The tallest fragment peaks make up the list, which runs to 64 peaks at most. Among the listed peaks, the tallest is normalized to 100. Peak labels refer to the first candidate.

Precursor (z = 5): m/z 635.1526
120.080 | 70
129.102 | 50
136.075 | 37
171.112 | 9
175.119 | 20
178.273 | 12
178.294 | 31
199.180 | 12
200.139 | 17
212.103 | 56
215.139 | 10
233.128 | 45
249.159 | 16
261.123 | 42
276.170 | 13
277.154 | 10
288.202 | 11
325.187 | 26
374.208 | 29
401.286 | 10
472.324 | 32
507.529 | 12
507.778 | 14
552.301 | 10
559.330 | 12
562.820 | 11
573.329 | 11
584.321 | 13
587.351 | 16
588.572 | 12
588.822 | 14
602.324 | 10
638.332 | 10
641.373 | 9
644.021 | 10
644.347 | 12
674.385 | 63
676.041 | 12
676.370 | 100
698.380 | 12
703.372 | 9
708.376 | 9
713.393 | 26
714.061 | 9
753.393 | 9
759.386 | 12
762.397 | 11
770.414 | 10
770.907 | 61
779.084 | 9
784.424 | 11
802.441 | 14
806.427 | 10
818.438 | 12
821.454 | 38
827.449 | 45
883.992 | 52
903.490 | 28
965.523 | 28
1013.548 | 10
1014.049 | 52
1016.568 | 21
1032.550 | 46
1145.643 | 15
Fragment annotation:
175.119	y1 +R
288.202	y2 +L
401.286	y3 +I
472.324	y4 +A
587.351	y5 +N[Deamidated]
802.441	y7 +QS
903.490	y8 +T
1016.568	y9 +I
641.373	y11^2 +HK
713.393	y13^2 +GS
770.907	y14^2 +D
827.449	y15^2 +I
883.992	y16^2 +L
965.523	y17^2 +Y
644.021	y17^3
1014.049	y18^2 +P
676.370	y18^3
714.061	y19^3 +L
784.424	y21^3 +PN
276.170	b2 +FK
674.385	b6
821.454	b7 +F
1032.550	b9 +PN
1145.643	b10 +L
703.372	b12^2 +PY
762.397	y14-NH3^2
818.438	y15-H2O^2
507.778	b9-H2O^2
171.112	internal-LG
212.103	internal-PN
215.139	internal-IT
233.128	internal-PY-CO
249.159	internal-YL-CO
261.123	internal-PY
277.154	internal-YL
325.187	internal-PNL
374.208	internal-LPY
120.080	imm F
136.075	imm Y
Call: FKLGLDFPNLPYLIDGSHKITQSN[Deamidated]AILR [0.95]
Chemical formula: C147H231N37O41 | Explained intensity: 77% | Backbone bonds with an ion: 19 of 27 | Neutral mass: 3170.727 Da

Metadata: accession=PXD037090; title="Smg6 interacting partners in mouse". Sample: Mus musculus. Conditions of this sample: material: chromatoid body from testis; genotype: Smg6 germ-cell conditional knockout (Ngn3-Cre); extract: DDX4 immunoprecipitation (chromatoid body isolation). The proteins were cleaved with trypsin. The spectra come from LTQ Orbitrap Elite, and fragmentation was by HCD.